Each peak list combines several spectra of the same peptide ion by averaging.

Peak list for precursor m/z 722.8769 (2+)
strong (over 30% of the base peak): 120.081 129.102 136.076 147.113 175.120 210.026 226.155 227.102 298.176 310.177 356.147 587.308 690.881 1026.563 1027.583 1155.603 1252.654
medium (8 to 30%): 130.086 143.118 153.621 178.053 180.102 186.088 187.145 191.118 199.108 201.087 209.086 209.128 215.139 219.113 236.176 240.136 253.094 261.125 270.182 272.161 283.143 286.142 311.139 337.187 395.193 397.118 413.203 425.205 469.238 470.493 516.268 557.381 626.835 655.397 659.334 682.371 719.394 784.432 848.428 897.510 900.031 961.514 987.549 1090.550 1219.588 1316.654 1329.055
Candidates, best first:
#1 KPEEIEALM[+15.9949]AAAR (confidence 99%)
Chemical formula: C61H105N17O21S
Calculated mass: 1443.7392 Da
Backbone bonds with an ion: 7 of 12
Assignments: 175.120 y1, 719.394 y7, 848.428 y8, 961.514 y9, 1090.550 y10, 1219.588 y11, 1316.654 y12, 226.155 b2, 655.397 y7-CH4SO, 784.432 y8-CH4SO, 897.510 y9-CH4SO, 1026.563 y10-CH4SO, 1155.603 y11-CH4SO, 1252.654 y12-CH4SO, 209.128 b2-NH3, 337.187 b3-H2O, 690.881 parent-CH4SO 2+, 356.147 internal-PEE, 1027.583 y10-CH4SO isotope

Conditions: This sample is of Escherichia coli origin. Fragmentation: HCD.